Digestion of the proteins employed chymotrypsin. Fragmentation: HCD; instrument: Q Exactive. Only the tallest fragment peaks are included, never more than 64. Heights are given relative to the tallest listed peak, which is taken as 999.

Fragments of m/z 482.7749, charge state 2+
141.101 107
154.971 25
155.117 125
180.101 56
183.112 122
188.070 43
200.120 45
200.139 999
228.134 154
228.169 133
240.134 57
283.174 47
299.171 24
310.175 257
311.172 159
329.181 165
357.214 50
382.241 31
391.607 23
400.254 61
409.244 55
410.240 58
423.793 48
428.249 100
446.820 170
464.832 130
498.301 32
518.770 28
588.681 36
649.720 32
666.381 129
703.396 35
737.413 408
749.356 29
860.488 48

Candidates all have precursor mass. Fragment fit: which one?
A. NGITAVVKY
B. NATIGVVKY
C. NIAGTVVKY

(C)
Ion matches (b and y): 2 for A, 3 for B and 6 for C.

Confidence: 0.98
Explained peaks: 200.139: a2, 228.134: b2, 228.169: VK internal, 299.171: b3, 310.175: y2, 329.181: AGTV internal, 357.214: GTVV internal, 409.244: y3, 666.381: y6, 737.413: y7